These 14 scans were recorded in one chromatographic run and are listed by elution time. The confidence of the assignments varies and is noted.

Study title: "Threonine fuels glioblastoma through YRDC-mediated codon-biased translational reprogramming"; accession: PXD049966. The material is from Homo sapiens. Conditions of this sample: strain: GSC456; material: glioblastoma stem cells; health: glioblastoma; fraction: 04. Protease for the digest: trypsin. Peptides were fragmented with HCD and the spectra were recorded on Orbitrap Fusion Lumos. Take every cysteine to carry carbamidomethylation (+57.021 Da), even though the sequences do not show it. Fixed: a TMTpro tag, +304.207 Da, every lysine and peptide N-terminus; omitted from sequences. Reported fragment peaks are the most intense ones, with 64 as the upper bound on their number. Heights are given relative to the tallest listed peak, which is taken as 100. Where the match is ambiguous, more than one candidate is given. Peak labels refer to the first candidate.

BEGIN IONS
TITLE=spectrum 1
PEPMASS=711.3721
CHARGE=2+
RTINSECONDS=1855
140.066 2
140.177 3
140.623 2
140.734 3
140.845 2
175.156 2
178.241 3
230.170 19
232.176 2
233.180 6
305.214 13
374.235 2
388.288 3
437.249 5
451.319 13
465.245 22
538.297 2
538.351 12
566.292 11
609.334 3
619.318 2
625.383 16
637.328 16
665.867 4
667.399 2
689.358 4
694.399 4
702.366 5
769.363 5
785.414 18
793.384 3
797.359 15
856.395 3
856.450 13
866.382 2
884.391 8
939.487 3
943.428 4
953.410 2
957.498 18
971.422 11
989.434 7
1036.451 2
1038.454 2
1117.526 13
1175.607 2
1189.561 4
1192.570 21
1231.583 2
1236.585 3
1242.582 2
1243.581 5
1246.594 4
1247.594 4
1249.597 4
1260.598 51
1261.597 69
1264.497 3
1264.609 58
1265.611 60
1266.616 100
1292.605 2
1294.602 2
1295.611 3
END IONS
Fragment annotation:
| m/z | ion |
|---|---|
| 451.319 | y1 +K |
| 538.351 | y2 +S |
| 625.383 | y3 +S |
| 785.414 | y4 +C |
| 856.450 | y5 +A |
| 957.498 | y6 +T |
| 465.245 | b1 +C |
| 566.292 | b2 +T |
| 637.328 | b3 +A |
| 797.359 | b4 +C |
| 884.391 | b5 +S |
| 971.422 | b6 +S |
| 939.487 | y6-H2O |
| 619.318 | b3-H2O |
| 866.382 | b5-H2O |
| 953.410 | b6-H2O |
| 437.249 | a1 |
| 538.297 | a2 |
| 609.334 | a3 |
| 769.363 | a4 |
| 856.395 | a5 |
| 943.428 | a6 |
| 702.366 | parent-H2O(2+) |
| 305.214 | cleaved tag |
Peptide: CTACSSK (near certain)

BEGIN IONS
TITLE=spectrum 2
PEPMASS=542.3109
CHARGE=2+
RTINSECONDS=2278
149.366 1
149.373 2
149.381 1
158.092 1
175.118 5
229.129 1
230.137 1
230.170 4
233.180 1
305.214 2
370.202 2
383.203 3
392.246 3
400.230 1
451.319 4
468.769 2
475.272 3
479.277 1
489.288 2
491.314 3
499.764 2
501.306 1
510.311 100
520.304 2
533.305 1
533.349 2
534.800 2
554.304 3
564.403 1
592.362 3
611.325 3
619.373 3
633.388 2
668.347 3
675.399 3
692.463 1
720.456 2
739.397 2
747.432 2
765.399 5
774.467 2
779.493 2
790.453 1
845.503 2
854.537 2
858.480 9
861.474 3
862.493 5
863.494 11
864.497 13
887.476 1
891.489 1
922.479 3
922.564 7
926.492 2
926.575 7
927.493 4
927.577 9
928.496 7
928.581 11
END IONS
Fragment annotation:
| m/z | ion |
|---|---|
| 175.118 | y1 +R |
| 392.246 | b1 +S |
| 479.277 | b2 +S |
| 592.362 | b3 +L |
| 739.397 | b4 +M[+15.9949] |
| 158.092 | y1-NH3 |
| 229.129 | y2-NH3 |
| 675.399 | b4-CH4SO |
| 774.467 | b5-CH4SO |
| 845.503 | b6-CH4SO |
| 891.489 | b6-H2O |
| 510.311 | parent-CH4SO(2+) |
| 533.305 | parent-H2O(2+) |
| 305.214 | cleaved tag |
Peptide: SSLM[+15.9949]VAR (very likely)

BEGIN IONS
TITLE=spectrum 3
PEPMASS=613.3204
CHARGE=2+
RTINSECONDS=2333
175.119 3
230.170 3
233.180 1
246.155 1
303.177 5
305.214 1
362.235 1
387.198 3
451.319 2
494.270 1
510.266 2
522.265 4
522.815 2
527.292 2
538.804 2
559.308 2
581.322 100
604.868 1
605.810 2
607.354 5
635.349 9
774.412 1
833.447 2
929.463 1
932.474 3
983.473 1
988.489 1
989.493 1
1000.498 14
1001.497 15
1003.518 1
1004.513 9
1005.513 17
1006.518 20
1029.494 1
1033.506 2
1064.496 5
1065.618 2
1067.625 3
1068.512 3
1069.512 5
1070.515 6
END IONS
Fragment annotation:
| m/z | ion |
|---|---|
| 175.119 | y1 +R |
| 246.155 | y2 +A |
| 362.235 | b1 +G |
| 522.265 | b2 +C |
| 635.349 | b3 +I |
| 833.447 | b5 +PT |
| 527.292 | y5-CH4SO |
| 1033.506 | b7-H2O |
| 494.270 | a2 |
| 607.354 | a3 |
| 581.322 | parent-CH4SO(2+) |
| 305.214 | cleaved tag |
Peptide: GCIPTM[+15.9949]AR (very likely)

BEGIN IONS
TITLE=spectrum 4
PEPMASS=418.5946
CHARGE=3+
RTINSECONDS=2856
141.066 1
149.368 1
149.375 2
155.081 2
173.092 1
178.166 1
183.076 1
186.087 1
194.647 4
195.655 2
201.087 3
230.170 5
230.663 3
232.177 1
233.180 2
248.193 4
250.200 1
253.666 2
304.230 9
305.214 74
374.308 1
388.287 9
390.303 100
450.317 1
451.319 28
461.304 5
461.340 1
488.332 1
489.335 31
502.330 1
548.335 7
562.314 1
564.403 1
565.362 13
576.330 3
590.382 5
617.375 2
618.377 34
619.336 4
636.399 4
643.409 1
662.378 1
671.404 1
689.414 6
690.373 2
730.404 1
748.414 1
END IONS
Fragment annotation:
| m/z | ion |
|---|---|
| 451.319 | y1 +K |
| 564.403 | y2 +L |
| 562.314 | b3 +AGE |
| 619.336 | b4 +G |
| 690.373 | b5 +A |
| 662.378 | a5 |
| 305.214 | cleaved tag |
Peptide: AGEGALK (very likely)

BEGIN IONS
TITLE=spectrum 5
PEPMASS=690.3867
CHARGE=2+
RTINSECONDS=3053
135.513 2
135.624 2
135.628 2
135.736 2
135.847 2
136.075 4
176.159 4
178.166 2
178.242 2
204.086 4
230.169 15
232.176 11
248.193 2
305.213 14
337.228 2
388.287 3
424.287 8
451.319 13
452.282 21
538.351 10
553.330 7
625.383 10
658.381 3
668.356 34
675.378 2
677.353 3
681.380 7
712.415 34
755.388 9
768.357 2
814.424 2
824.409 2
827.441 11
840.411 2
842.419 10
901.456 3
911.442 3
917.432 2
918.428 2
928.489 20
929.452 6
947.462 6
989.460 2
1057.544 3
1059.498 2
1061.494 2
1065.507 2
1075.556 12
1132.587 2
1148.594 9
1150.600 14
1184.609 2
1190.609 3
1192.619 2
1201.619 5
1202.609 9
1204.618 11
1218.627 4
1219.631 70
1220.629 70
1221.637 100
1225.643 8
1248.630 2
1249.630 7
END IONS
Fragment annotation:
| m/z | ion |
|---|---|
| 451.319 | y1 +K |
| 538.351 | y2 +S |
| 625.383 | y3 +S |
| 712.415 | y4 +S |
| 668.356 | b3 +YAE |
| 755.388 | b4 +S |
| 842.419 | b5 +S |
| 929.452 | b6 +S |
| 824.409 | b5-H2O |
| 911.442 | b6-H2O |
| 814.424 | a5 |
| 901.456 | a6 |
| 681.380 | parent-H2O(2+) |
| 136.075 | imm(Y) |
| 305.213 | cleaved tag |
Peptide: YAESSSK (likely)

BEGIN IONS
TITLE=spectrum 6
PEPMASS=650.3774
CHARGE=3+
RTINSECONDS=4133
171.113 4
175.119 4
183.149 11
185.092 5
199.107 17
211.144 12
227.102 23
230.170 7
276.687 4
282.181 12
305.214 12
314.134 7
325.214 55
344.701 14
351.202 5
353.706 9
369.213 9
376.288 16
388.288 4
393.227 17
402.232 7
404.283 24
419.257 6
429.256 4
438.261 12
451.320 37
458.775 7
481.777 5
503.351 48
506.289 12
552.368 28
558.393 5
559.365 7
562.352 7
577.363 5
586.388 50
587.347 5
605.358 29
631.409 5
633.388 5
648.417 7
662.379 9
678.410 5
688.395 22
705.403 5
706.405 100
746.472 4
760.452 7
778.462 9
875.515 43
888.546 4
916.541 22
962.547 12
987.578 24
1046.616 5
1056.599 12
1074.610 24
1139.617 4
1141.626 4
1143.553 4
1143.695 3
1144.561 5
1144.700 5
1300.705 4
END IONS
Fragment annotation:
| m/z | ion |
|---|---|
| 451.320 | y1 +K |
| 552.368 | y2 +T |
| 276.687 | y2(2+) |
| 325.214 | y3(2+) +P |
| 778.462 | y4 +E |
| 875.515 | y5 +P |
| 438.261 | y5(2+) |
| 962.547 | y6 +S |
| 481.777 | y6(2+) |
| 419.257 | b1 +N |
| 506.289 | b2 +S |
| 605.358 | b3 +V |
| 706.405 | b4 +T |
| 916.541 | b6 +PL |
| 987.578 | b7 +A |
| 1074.610 | b8 +S |
| 1300.705 | b10 +PE |
| 631.409 | y3-H2O |
| 760.452 | y4-H2O |
| 429.256 | y5-H2O(2+) |
| 587.347 | b3-H2O |
| 688.395 | b4-H2O |
| 1056.599 | b8-H2O |
| 577.363 | a3 |
| 678.410 | a4 |
| 888.546 | a6 |
| 1046.616 | a8 |
| 171.113 | TP-CO internal |
| 183.149 | PL-CO internal |
| 185.092 | SP internal |
| 199.107 | TP internal |
| 211.144 | PL internal |
| 227.102 | PE internal |
| 282.181 | PLA internal |
| 314.134 | SPE internal |
| 369.213 | PLAS internal |
| 305.214 | cleaved tag |
Peptide: NSVTPLASPEPTK (near certain)

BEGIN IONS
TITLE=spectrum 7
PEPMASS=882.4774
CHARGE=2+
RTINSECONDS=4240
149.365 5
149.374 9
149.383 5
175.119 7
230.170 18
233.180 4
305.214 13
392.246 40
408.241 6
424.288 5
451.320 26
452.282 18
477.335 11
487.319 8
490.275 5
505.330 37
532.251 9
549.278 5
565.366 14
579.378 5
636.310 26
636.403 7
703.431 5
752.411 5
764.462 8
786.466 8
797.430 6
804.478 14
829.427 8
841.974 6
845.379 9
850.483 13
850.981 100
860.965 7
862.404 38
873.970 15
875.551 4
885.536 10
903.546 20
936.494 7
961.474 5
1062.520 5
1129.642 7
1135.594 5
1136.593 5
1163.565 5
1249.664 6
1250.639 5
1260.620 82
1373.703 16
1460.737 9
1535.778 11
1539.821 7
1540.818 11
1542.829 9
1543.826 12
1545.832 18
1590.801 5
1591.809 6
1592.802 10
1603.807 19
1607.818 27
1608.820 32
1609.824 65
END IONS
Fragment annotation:
| m/z | ion |
|---|---|
| 451.320 | y1 +K |
| 452.282 | b1 +F |
| 565.366 | b2 +L |
| 636.403 | b3 +A |
| 764.462 | b4 +Q |
| 936.494 | y6-CH4SO |
| 1135.594 | y8-CH4SO |
| 424.288 | a1 |
| 850.483 | parent-CH4SO(2+) |
| 873.970 | parent-NH3(2+) |
| 305.214 | cleaved tag |
| 1136.593 | y8-CH4SO iso1 |
Peptide: FLAQGTM[+15.9949]EDK (very likely)

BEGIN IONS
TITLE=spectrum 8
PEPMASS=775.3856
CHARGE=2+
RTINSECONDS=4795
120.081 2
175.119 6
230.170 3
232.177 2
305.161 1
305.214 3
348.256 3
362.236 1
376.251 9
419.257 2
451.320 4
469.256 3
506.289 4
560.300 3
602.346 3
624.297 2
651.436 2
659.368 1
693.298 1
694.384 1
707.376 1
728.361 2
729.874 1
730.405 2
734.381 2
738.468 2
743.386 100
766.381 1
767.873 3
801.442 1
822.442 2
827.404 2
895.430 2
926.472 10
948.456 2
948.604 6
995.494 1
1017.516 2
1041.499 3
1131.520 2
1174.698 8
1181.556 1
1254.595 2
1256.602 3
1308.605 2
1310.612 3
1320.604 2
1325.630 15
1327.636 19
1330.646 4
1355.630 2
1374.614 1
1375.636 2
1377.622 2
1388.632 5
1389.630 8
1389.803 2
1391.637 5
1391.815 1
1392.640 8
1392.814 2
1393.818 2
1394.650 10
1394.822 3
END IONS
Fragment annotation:
| m/z | ion |
|---|---|
| 175.119 | y1 +R |
| 1131.520 | y8 |
| 419.257 | b1 +N |
| 694.384 | b3 +FQ |
| 822.442 | b4 +Q |
| 766.381 | parent-H2O(2+) |
| 120.081 | imm(F) |
| 305.214 | cleaved tag |
Peptide: NFQQYFQDR (very likely)
Probably mixed in: APEPLSSLK/2 at m/z 775.48, with y1 451.320, b3 602.346, y3 651.436, y4 738.468, y6 948.604, y8 1174.698

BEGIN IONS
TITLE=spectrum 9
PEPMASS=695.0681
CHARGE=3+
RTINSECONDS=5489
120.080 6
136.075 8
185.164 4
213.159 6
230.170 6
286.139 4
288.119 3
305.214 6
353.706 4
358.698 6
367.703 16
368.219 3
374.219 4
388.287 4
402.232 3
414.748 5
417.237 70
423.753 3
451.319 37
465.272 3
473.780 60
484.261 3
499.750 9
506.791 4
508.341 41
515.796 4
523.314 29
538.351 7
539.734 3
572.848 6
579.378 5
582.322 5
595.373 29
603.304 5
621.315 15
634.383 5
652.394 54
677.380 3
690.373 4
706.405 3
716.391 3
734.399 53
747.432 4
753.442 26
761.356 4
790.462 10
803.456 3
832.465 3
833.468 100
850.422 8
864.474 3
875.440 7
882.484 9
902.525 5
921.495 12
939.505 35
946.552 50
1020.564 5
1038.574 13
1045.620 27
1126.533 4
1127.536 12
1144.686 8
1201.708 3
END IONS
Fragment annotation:
| m/z | ion |
|---|---|
| 451.319 | y1 +K |
| 508.341 | y2 +G |
| 595.373 | y3 +S |
| 652.394 | y4 +G |
| 753.442 | y5 +T |
| 882.484 | y6 +E |
| 939.505 | y7 +G |
| 1038.574 | y8 +V |
| 621.315 | b3 +DNS |
| 734.399 | b4 +I |
| 833.468 | b5 +V |
| 946.552 | b6 +I |
| 1045.620 | b7 +V |
| 1144.686 | b8 +V |
| 1201.708 | b9 +G |
| 634.383 | y4-H2O |
| 368.219 | y5-H2O(2+) |
| 864.474 | y6-H2O |
| 921.495 | y7-H2O |
| 1020.564 | y8-H2O |
| 603.304 | b3-H2O |
| 716.391 | b4-H2O |
| 706.405 | a4 |
| 185.164 | IV-CO internal |
| 213.159 | IV internal |
| 286.139 | VGE internal |
| 288.119 | GET internal |
| 305.214 | cleaved tag |
Peptide: DNSIVIVVGETGSGK (near certain)

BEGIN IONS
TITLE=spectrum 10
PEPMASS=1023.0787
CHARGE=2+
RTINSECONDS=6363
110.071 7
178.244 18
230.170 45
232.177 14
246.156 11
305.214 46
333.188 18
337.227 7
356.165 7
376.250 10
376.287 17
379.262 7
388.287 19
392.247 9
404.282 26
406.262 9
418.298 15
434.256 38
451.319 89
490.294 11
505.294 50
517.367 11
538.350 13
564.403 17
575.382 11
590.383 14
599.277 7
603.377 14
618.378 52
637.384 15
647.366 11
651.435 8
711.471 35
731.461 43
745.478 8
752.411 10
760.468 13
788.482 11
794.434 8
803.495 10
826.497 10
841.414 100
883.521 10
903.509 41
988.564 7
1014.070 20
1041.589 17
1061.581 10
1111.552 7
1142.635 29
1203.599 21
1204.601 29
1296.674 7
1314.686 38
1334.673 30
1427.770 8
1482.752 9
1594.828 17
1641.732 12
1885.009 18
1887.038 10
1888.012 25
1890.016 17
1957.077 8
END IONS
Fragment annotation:
| m/z | ion |
|---|---|
| 451.319 | y1 +K |
| 564.403 | y2 +L |
| 711.471 | y3 +F |
| 826.497 | y4 +D |
| 883.521 | y5 +G |
| 1041.589 | y7 +GT |
| 1142.635 | y8 +T |
| 1314.686 | y10 +GD |
| 1427.770 | y11 +L |
| 434.256 | b1 +E |
| 505.294 | b2 +A |
| 618.378 | b3 +L |
| 731.461 | b4 +L |
| 788.482 | b5 +G |
| 903.509 | b6 +D |
| 1061.581 | b8 +TG |
| 1334.673 | b11 +TGD |
| 1594.828 | b13 +FL |
| 1296.674 | y10-H2O |
| 406.262 | a1 |
| 590.383 | a3 |
| 1014.070 | parent-H2O(2+) |
| 305.214 | cleaved tag |
Peptide: EALLGDTGTGDFLK (near certain)

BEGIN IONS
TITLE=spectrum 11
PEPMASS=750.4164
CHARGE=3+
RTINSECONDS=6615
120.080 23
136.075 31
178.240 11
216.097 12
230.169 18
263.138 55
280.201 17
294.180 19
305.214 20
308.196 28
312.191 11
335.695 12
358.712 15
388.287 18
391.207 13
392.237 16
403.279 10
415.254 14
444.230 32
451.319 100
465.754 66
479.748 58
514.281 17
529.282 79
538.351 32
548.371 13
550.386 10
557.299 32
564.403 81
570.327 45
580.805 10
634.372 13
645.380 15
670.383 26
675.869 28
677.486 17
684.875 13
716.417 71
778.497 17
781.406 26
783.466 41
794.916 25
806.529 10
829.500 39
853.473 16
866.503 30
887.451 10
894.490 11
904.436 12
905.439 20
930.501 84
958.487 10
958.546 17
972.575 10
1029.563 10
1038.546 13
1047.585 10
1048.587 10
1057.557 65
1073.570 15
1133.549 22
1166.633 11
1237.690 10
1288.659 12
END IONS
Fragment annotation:
| m/z | ion |
|---|---|
| 451.319 | y1 +K |
| 564.403 | y2 +L |
| 677.486 | y3 +I |
| 806.529 | y4 +E |
| 634.372 | b3 +DTL |
| 781.406 | b4 +M[+15.9949] |
| 894.490 | b5 +L |
| 1038.546 | b7 +SG |
| 120.080 | imm(F) |
| 305.214 | cleaved tag |
Peptide: DTLM[+15.9949]LSGFGSNEILK (near certain)

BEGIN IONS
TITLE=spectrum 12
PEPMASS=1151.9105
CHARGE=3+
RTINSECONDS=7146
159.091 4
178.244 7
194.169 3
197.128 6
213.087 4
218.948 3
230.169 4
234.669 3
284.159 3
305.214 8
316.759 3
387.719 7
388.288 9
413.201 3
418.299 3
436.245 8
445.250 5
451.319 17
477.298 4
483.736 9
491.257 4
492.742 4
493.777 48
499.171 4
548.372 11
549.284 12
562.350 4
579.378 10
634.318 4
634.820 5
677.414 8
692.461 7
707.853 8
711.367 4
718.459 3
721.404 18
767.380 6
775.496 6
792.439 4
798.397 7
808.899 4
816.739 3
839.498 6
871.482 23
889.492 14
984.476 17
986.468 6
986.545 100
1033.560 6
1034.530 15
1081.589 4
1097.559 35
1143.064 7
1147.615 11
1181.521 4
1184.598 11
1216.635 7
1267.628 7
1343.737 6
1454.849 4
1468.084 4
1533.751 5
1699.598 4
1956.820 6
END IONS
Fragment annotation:
| m/z | ion |
|---|---|
| 548.372 | y2 +KP |
| 677.414 | y3 +E |
| 792.439 | y4 +D |
| 889.492 | y5 +P |
| 445.250 | y5(2+) |
| 986.545 | y6 +P |
| 493.777 | y6(2+) |
| 1216.635 | y8 +TE |
| 477.298 | b2 +TA |
| 711.367 | b4 +M[+15.9949]S |
| 798.397 | b5 +S |
| 984.476 | b6 +W |
| 1097.559 | b7 +L |
| 1184.598 | b8 +S |
| 1533.751 | b11 +TFT |
| 387.719 | y4-H2O(2+) |
| 871.482 | y5-H2O |
| 436.245 | y5-H2O(2+) |
| 1033.560 | b7-CH4SO |
| 1267.628 | b9-H2O |
| 213.087 | PD internal |
| 562.350 | EK internal |
| 159.091 | imm(W) |
| 305.214 | cleaved tag |
Peptide: TAM[+15.9949]SSWLSTFTTSTSQSLTEPPDEKP (near certain)

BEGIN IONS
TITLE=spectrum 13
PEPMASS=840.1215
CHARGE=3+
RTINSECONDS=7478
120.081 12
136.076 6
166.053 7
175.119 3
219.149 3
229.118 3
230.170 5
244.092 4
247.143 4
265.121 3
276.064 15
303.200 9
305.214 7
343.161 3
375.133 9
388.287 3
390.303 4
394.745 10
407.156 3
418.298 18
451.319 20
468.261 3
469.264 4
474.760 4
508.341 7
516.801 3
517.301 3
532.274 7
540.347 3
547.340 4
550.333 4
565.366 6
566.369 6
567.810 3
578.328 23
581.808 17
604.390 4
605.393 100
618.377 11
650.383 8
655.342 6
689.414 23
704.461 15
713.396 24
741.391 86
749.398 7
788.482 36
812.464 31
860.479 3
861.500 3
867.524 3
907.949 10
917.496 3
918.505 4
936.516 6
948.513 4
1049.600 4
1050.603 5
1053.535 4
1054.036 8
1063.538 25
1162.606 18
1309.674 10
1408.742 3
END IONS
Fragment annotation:
| m/z | ion |
|---|---|
| 451.319 | y1 +K |
| 508.341 | y2 +G |
| 605.393 | y3 +P |
| 303.200 | y3(2+) |
| 704.461 | y4 +V |
| 867.524 | y5 +Y |
| 547.340 | b2 +EL |
| 618.377 | b3 +A |
| 689.414 | b4 +A |
| 788.482 | b5 +V |
| 948.513 | b6 +C |
| 1063.538 | b7 +D |
| 1162.606 | b8 +V |
| 1309.674 | b9 +F |
| 1408.742 | b10 +V |
| 219.149 | VF-CO internal |
| 229.118 | VE internal |
| 244.092 | EN internal |
| 247.143 | VF internal |
| 276.064 | CD internal |
| 343.161 | VEN internal |
| 375.133 | VCD internal |
| 407.156 | ENY internal |
| 120.081 | imm(F) |
| 136.076 | imm(Y) |
| 305.214 | cleaved tag |
Peptide: ELAAVCDVFVENYVPGK (very likely)

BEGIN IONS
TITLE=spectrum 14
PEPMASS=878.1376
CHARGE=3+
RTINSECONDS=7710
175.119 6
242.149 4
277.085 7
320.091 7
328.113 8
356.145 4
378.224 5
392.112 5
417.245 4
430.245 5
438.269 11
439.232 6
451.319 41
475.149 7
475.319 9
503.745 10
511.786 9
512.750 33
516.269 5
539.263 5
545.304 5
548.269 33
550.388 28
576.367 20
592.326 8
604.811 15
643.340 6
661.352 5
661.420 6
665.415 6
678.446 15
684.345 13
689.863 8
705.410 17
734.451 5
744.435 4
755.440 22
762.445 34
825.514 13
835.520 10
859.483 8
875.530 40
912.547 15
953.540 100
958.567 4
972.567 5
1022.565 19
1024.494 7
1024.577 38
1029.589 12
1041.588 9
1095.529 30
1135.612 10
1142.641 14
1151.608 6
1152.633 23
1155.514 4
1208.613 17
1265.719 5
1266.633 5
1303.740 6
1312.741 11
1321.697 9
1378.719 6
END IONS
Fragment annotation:
| m/z | ion |
|---|---|
| 175.119 | y1 +R |
| 417.245 | y3 +IE |
| 545.304 | y4 +Q |
| 755.440 | y6 +PL |
| 378.224 | y6(2+) |
| 953.540 | y8 +PT |
| 1024.577 | y9 +A |
| 1152.633 | y10 +Q |
| 1265.719 | y11 +L |
| 475.319 | b2 +GL |
| 576.367 | b3 +T |
| 762.445 | b4 +W |
| 875.530 | b5 +L |
| 1022.565 | b6 +M[+15.9949] |
| 1151.608 | b7 +E |
| 1266.633 | b8 +D |
| 1135.612 | y10-NH3 |
| 744.435 | b4-H2O |
| 958.567 | b6-CH4SO |
| 734.451 | a4 |
| 242.149 | LQ internal |
| 277.085 | M[+15.9949]E internal |
| 392.112 | M[+15.9949]ED internal |
Peptide: GLTWLM[+15.9949]EDTLQAPTPLQIER (near certain)
Probably mixed in: EGTIGDM[+15.9949]AILGITESFQVK/3 at m/z 878.48, with y1 451.319, y2 550.388, b3 592.326, y3 678.446, b4 705.410, y4 825.514, y5 912.547, b7 1024.494, y6 1041.588, b8 1095.529, y7 1142.641, b9 1208.613, y9 1312.741, b10 1321.697, b11 1378.719